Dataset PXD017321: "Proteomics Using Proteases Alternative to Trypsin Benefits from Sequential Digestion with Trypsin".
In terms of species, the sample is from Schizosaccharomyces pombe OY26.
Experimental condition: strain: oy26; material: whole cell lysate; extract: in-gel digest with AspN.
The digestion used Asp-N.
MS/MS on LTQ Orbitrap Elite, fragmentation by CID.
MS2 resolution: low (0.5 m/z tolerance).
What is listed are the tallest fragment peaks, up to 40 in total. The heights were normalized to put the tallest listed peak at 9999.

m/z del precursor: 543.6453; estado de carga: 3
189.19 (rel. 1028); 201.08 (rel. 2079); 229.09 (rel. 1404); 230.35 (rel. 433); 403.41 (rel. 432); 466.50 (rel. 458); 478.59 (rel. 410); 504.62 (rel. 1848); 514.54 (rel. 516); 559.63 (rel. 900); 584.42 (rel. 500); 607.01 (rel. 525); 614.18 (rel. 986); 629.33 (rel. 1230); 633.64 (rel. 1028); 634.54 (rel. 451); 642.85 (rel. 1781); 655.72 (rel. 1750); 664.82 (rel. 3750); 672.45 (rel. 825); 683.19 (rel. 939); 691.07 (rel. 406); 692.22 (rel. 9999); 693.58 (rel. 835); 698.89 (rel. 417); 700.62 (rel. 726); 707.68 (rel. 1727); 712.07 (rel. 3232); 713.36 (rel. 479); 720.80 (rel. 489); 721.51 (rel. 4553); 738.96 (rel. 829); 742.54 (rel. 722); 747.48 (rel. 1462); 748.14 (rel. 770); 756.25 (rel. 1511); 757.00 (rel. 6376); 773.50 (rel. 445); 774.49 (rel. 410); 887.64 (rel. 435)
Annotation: 692.22 y13-H2O++, 664.82 b12++, 712.07 b13-H2O++, 201.08 a2, 747.48 b14-H2O++, 229.09 b2, 629.33 b6, 189.19 y2, 614.18 b11++, 559.63 y5, 672.45 y6, 742.54 b7, 720.80 b13++, 773.50 y7, 887.64 y8, 403.41 y4
Hits:
- DIDTLAINTIRTLAV	99%
PTMs: none
Formula: C71H125N19O24
Calculated mass: 1627.9145 Da
Intensity explained: 50%
Cleavages seen: 9 of 14
Source protein: Probable transketolase (SPBC2G5.05, Q9URM2)
Location: 8-22
Stretches of unproven order: D1-I2, D3-A6, A14-V15